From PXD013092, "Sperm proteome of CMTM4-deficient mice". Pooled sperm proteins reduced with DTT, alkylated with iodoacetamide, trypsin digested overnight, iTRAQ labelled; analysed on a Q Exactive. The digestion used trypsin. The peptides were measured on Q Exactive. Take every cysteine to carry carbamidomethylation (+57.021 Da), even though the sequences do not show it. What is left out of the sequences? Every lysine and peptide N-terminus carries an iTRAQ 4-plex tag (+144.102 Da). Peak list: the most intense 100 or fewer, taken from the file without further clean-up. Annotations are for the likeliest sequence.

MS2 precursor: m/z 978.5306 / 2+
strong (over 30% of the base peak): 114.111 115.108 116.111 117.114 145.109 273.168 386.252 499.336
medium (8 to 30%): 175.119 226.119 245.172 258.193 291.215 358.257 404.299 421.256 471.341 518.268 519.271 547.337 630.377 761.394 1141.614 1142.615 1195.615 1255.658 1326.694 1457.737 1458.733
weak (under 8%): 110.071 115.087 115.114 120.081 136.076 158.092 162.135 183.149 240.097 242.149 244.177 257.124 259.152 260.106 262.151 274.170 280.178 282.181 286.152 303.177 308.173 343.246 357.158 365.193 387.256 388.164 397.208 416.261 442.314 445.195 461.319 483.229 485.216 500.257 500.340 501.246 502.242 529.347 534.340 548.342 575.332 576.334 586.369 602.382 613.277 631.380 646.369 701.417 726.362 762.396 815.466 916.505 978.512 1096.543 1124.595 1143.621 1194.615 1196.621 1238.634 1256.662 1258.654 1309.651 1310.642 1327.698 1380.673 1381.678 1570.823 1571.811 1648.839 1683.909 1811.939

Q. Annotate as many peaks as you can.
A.
ion	m/z
y1	175.119
y2	303.177
y3	416.261
y4	529.347
y7	916.505
y9	1141.614
y10	1255.658
y11	1326.694
y12	1457.737
y13	1570.823
y14	1683.909
b1	273.168
b2	386.252
b3	499.336
b4	630.377
b5	701.417
y1-NH3	158.092
y2-NH3	286.152
y9-NH3	1124.595
y10-NH3	1238.634
a1	245.172
a2	358.257
a3	471.341
a4	602.382
internal-PQ	226.119
internal-QL	242.149
internal-QQ	257.124
internal-QM	260.106
internal-PQM	357.158
internal-QMQ	388.164
internal-PQMQ	485.216
internal-MQQL	501.246
internal-PQMQQ	613.277
internal-PQMQQL	726.362
tag ion	145.109
reporter	114.111
reporter	115.108
reporter	115.114
reporter	116.111
reporter	117.114
b1 13C	274.170
b2 13C	387.256
b3 13C	500.340
b4 13C	631.380
y9 13C	1142.615
y9 13C2	1143.621
y10 13C	1256.662
y11 13C	1327.698
y12 13C	1458.733

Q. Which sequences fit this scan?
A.
#1 QLIMANPQMQQLIQR - 99%

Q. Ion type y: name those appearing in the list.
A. y1, y2, y3, y4, y7, y9, y10, y11, y12, y13 and y14.